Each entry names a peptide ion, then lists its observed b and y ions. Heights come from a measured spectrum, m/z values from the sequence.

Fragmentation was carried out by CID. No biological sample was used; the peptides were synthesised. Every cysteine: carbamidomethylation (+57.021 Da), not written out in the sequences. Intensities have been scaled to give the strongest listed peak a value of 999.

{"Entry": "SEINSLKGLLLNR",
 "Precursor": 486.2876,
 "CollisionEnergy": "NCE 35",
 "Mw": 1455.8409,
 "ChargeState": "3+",
 "productMz": [175.119, 201.627, 217.082, 258.169, 289.162, 314.711, 330.166, 343.221, 386.714, 402.246, 407.269, 415.224, 444.209, 463.811, 471.766, 507.327, 515.330, 528.308, 531.241, 564.348, 584.850, 620.890, 628.414, 641.872, 644.325, 685.436, 772.420, 829.441, 942.525],
 "rel_int": [30, 30, 280, 80, 160, 30, 100, 30, 50, 819, 60, 30, 30, 30, 170, 20, 569, 280, 40, 420, 80, 999, 60, 40, 30, 190, 50, 40, 70],
 "annotation": ["y1", "y3^2", "b2", "y4^2", "y2", "y5^2", "b3", "y6^2", "b7^2", "y3", "y7^2", "b8^2", "b4", "y8^2", "b9^2", "y9^2", "y4", "b10^2", "b5", "y10^2", "b11^2", "y11^2", "y5", "b12^2", "b6", "y6", "b7", "b8", "b9"]}

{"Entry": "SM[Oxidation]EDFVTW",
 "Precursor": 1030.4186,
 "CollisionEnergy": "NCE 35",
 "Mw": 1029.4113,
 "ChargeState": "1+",
 "productMz": [306.145, 364.117, 479.144, 552.282, 626.213, 667.309, 725.281, 796.351, 826.329],
 "rel_int": [10, 60, 130, 30, 220, 10, 999, 50, 939],
 "annotation": ["y2", "b3", "b4", "y4", "b5", "y5", "b6", "y6", "b7"]}

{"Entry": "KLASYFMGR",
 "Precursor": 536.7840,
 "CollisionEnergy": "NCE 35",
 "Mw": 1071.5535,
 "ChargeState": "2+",
 "productMz": [232.140, 242.186, 313.223, 363.181, 400.255, 510.249, 563.319, 673.313, 710.387, 760.345, 831.382, 841.428, 898.449, 944.466],
 "rel_int": [10, 70, 30, 40, 30, 140, 40, 150, 20, 320, 999, 20, 20, 699],
 "annotation": ["y2", "b2", "b3", "y3", "b4", "y4", "b5", "y5", "b6", "y6", "y7", "b7", "b8", "y8"]}

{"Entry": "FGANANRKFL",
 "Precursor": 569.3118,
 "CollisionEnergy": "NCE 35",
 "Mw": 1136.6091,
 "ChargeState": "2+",
 "productMz": [205.097, 276.134, 279.170, 366.183, 374.727, 390.177, 407.265, 430.230, 431.748, 461.214, 467.267, 495.778, 503.764, 563.366, 677.409, 731.358, 748.446, 859.453, 862.489, 933.526, 990.548],
 "rel_int": [80, 40, 120, 20, 20, 30, 40, 130, 110, 20, 160, 310, 999, 40, 90, 70, 130, 240, 80, 20, 20],
 "annotation": ["b2", "b3", "y2", "b7^2", "y6^2", "b4", "y3", "b8^2", "y7^2", "b5", "y8^2", "y9^2", "b9^2", "y4", "y5", "b7", "y6", "b8", "y7", "y8", "y9"]}

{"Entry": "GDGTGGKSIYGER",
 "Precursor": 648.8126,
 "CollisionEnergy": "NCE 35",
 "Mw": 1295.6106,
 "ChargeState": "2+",
 "productMz": [361.183, 362.685, 388.146, 445.168, 455.243, 483.754, 524.246, 534.278, 561.757, 562.788, 573.263, 620.302, 637.330, 660.295, 724.362, 773.379, 852.457, 909.479, 936.442, 966.500, 1067.548, 1122.506],
 "rel_int": [50, 10, 10, 10, 30, 100, 190, 110, 10, 999, 70, 110, 220, 20, 430, 50, 70, 120, 50, 160, 10, 40],
 "annotation": ["y3", "y6^2", "b5", "b6", "y8^2", "y9^2", "y4", "y10^2", "b12^2", "y11^2", "b7", "y12^2", "y5", "b8", "y6", "b9", "y7", "y8", "b10", "y9", "y10", "b12"]}

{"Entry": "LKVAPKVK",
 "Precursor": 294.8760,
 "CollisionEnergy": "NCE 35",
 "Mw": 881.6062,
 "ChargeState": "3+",
 "productMz": [147.113, 171.131, 206.650, 236.168, 242.186, 246.181, 255.176, 271.687, 319.223, 321.221, 341.255, 368.758, 374.276, 385.268, 412.292, 471.329, 542.366, 641.434],
 "rel_int": [59, 250, 36, 262, 166, 119, 24, 143, 36, 690, 59, 71, 59, 999, 71, 701, 83, 24],
 "annotation": ["y1", "b3^2", "b4^2", "y4^2", "b2", "y2", "b5^2", "y5^2", "b6^2", "y6^2", "b3", "b7^2", "y3", "y7^2", "b4", "y4", "y5", "y6"]}

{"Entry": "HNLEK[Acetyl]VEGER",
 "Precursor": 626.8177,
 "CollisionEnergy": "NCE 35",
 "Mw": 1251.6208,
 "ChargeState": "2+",
 "productMz": [252.109, 304.162, 361.183, 365.193, 382.208, 475.241, 490.226, 494.236, 501.267, 539.762, 558.288, 589.294, 664.341, 759.400, 763.410, 888.442, 892.452, 949.474, 1001.526, 1078.516, 1115.569],
 "rel_int": [370, 20, 280, 70, 60, 10, 220, 130, 30, 20, 80, 230, 90, 350, 170, 509, 210, 20, 999, 90, 729],
 "annotation": ["b2", "y2", "y3", "b3", "b6^2", "b8^2", "y4", "b4", "y8^2", "b9^2", "y9^2", "y5", "b5", "y6", "b6", "y7", "b7", "b8", "y8", "b9", "y9"]}